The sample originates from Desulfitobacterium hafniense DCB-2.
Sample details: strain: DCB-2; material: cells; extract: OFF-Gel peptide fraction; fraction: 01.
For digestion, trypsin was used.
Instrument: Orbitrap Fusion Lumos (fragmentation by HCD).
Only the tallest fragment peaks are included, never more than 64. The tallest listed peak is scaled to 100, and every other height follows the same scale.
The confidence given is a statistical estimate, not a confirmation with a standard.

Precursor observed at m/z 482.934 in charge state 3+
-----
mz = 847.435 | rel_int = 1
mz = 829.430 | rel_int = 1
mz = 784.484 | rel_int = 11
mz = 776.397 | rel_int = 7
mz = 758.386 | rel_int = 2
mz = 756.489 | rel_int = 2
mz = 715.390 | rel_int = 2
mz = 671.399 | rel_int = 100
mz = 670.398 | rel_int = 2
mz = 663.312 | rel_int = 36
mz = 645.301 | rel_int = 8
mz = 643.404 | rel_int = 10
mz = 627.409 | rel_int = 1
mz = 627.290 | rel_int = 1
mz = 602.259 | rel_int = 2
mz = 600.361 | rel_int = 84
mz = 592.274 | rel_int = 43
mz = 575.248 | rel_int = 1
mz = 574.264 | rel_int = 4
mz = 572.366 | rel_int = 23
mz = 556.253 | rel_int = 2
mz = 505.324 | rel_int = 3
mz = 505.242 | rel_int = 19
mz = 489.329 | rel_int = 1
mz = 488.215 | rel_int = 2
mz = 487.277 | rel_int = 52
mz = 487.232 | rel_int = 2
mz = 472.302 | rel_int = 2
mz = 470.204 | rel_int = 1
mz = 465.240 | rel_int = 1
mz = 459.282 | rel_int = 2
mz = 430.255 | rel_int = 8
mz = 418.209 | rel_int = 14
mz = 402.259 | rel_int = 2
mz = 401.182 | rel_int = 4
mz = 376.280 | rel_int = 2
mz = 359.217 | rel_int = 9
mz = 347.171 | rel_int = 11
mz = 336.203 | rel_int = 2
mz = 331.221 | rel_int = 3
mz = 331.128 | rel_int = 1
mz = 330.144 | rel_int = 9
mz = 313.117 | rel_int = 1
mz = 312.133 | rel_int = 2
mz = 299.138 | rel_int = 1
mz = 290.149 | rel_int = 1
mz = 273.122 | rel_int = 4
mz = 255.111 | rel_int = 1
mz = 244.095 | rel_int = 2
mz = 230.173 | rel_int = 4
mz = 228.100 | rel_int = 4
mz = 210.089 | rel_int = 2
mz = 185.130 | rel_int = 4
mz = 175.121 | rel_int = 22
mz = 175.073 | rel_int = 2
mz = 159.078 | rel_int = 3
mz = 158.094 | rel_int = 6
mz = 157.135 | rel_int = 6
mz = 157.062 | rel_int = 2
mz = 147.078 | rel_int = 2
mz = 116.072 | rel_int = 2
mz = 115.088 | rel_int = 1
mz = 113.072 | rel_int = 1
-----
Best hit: (tmt)-EAGLALASSAGDR (99%)
Formula: C57[13C]4H104N17[15N]O22
Share of listed intensity explained: 93%
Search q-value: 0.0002
Protein's organism: Desulfitobacterium hafniense
Precursor neutral mass: 1445.780 Da
Labelled peaks:
-----
mz = 847.435 | rel_int = 1 | id = y9
mz = 829.430 | rel_int = 1 | id = y9-H2O
mz = 784.484 | rel_int = 11 | id = b6
mz = 776.397 | rel_int = 7 | id = y8
mz = 758.386 | rel_int = 2 | id = y8-H2O
mz = 756.489 | rel_int = 2 | id = a6
mz = 715.390 | rel_int = 2 | id = none
mz = 671.399 | rel_int = 100 | id = b5
mz = 670.398 | rel_int = 2 | id = none
mz = 663.312 | rel_int = 36 | id = y7
mz = 645.301 | rel_int = 8 | id = y7-H2O
mz = 643.404 | rel_int = 10 | id = a5
mz = 627.409 | rel_int = 1 | id = none
mz = 627.290 | rel_int = 1 | id = none
mz = 602.259 | rel_int = 2 | id = none
mz = 600.361 | rel_int = 84 | id = b4
mz = 592.274 | rel_int = 43 | id = y6
mz = 575.248 | rel_int = 1 | id = y6-NH3
mz = 574.264 | rel_int = 4 | id = y6-H2O
mz = 572.366 | rel_int = 23 | id = a4
mz = 556.253 | rel_int = 2 | id = none
mz = 505.324 | rel_int = 3 | id = none
mz = 505.242 | rel_int = 19 | id = y5
mz = 489.329 | rel_int = 1 | id = none
mz = 488.215 | rel_int = 2 | id = y5-NH3
mz = 487.277 | rel_int = 52 | id = b3
mz = 487.232 | rel_int = 2 | id = y5-H2O
mz = 472.302 | rel_int = 2 | id = none
mz = 470.204 | rel_int = 1 | id = none
mz = 465.240 | rel_int = 1 | id = none
mz = 459.282 | rel_int = 2 | id = a3
mz = 430.255 | rel_int = 8 | id = b2
mz = 418.209 | rel_int = 14 | id = y4
mz = 402.259 | rel_int = 2 | id = a2
mz = 401.182 | rel_int = 4 | id = y4-NH3
mz = 376.280 | rel_int = 2 | id = none
mz = 359.217 | rel_int = 9 | id = b1
mz = 347.171 | rel_int = 11 | id = y3
mz = 336.203 | rel_int = 2 | id = none
mz = 331.221 | rel_int = 3 | id = a1
mz = 331.128 | rel_int = 1 | id = internal-SAGD
mz = 330.144 | rel_int = 9 | id = y3-NH3
mz = 313.117 | rel_int = 1 | id = none
mz = 312.133 | rel_int = 2 | id = none
mz = 299.138 | rel_int = 1 | id = none
mz = 290.149 | rel_int = 1 | id = y2
mz = 273.122 | rel_int = 4 | id = y2-NH3
mz = 255.111 | rel_int = 1 | id = none
mz = 244.095 | rel_int = 2 | id = internal-AGD
mz = 230.173 | rel_int = 4 | id = intact tag
mz = 228.100 | rel_int = 4 | id = none
mz = 210.089 | rel_int = 2 | id = none
mz = 185.130 | rel_int = 4 | id = internal-LA
mz = 175.121 | rel_int = 22 | id = y1
mz = 175.073 | rel_int = 2 | id = internal-SS
mz = 159.078 | rel_int = 3 | id = internal-AS
mz = 158.094 | rel_int = 6 | id = y1-NH3
mz = 157.135 | rel_int = 6 | id = internal-LA-CO
mz = 157.062 | rel_int = 2 | id = internal-SS-H2O
mz = 147.078 | rel_int = 2 | id = internal-SS-CO
mz = 116.072 | rel_int = 2 | id = none
mz = 115.088 | rel_int = 1 | id = none
mz = 113.072 | rel_int = 1 | id = none
-----